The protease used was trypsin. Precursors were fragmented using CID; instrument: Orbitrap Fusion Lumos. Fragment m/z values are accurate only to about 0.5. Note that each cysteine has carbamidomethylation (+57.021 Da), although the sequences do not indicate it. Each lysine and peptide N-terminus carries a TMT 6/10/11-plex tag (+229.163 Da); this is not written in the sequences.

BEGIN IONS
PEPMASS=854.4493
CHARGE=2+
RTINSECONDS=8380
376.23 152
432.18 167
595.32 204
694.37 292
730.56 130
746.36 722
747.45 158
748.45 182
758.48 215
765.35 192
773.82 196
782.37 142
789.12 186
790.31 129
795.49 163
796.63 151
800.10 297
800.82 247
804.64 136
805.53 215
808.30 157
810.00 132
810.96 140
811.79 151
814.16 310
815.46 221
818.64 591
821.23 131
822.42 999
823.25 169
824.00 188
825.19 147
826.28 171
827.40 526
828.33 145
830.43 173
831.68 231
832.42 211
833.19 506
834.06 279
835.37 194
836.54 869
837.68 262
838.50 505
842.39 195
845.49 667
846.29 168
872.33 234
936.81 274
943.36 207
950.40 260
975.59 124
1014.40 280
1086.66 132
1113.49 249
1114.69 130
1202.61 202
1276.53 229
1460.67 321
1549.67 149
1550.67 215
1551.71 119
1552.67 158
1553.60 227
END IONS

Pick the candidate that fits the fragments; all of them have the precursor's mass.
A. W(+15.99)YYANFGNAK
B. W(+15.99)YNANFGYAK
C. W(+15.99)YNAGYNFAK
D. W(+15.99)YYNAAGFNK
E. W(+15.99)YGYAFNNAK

Answer: D (W(+15.99)YYNAAGFNK).

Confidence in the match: probable
Assignments:
836.54 → y(6)
845.49 → parent-H2O²⁺
694.37 → y(4)
1014.40 → b(6)
837.68 → y(6) M+1
950.40 → y(7)
1113.49 → y(8)
872.33 → b(4)
1276.53 → y(9)
943.36 → b(5)
595.32 → b(2)
765.35 → y(5)
432.18 → b(1)
376.23 → y(1)